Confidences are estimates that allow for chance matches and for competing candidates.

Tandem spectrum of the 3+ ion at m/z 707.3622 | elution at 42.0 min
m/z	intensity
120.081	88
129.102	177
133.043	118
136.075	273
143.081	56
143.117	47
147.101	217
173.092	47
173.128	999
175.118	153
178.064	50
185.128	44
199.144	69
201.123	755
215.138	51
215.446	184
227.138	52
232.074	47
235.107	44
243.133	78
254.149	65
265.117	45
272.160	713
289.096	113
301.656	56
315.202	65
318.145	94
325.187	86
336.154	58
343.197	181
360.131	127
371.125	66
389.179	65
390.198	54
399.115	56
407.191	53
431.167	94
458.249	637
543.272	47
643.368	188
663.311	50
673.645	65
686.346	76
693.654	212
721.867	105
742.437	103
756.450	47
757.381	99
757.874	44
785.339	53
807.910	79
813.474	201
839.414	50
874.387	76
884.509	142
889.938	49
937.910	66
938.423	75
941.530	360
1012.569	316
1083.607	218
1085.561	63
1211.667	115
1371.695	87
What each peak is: 175.118 -> y1 +R; 458.249 -> y3 +PW; 643.368 -> y4 +K(+57.02); 742.437 -> y5 +V; 813.474 -> y6 +A; 884.509 -> y7 +A; 941.530 -> y8 +G; 1012.569 -> y9 +A; 1083.607 -> y10 +A; 1211.667 -> y11 +Q; 1371.695 -> y12 +C(+57.02); 686.346 -> y12^2; 721.867 -> y13^2 +A; 757.381 -> y14^2 +A; 807.910 -> y15^2 +T; 201.123 -> b2 +SL; 272.160 -> b3 +A; 343.197 -> b4 +A; 254.149 -> b3-H2O; 325.187 -> b4-H2O; 173.128 -> a2; 315.202 -> a4; 143.081 -> int(AA); 173.092 -> int(TA); 185.128 -> int(LA); 232.074 -> int(AC(+57.02)); 235.107 -> int(AY); 265.117 -> int(YT); 289.096 -> int(C(+57.02)Q); 318.145 -> int(AYT-H2O); 336.154 -> int(AYT); 360.131 -> int(AC(+57.02)Q); 407.191 -> int(AAYT); 431.167 -> int(AAC(+57.02)Q); 133.043 -> imm(C(cam)); 136.075 -> imm(Y)
Peptide: SLAAYTAAC(+57.02)QAAGAAVK(+57.02)PWR
How sure: 90%
PTMs: carbamidomethylation on C9 and carbamidomethylation on K17
Share of listed intensity explained: 76%
Cleavages seen: 17 of 19
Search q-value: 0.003
Precursor neutral mass: 2119.065 Da
Residues whose order the peaks leave open: S1-L2, P18-W19

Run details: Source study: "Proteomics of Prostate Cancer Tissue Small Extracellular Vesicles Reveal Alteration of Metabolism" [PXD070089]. Source organism: Mus musculus. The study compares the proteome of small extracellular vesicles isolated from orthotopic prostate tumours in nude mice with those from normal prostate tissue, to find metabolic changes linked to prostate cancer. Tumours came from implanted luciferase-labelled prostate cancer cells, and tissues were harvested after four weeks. Recorded for this sample: material: prostate tissue small extracellular vesicles; extract: ultracentrifugation with iodixanol density cushion. The protease used was trypsin. Spectra from Q Exactive HF, fragmentation method HCD.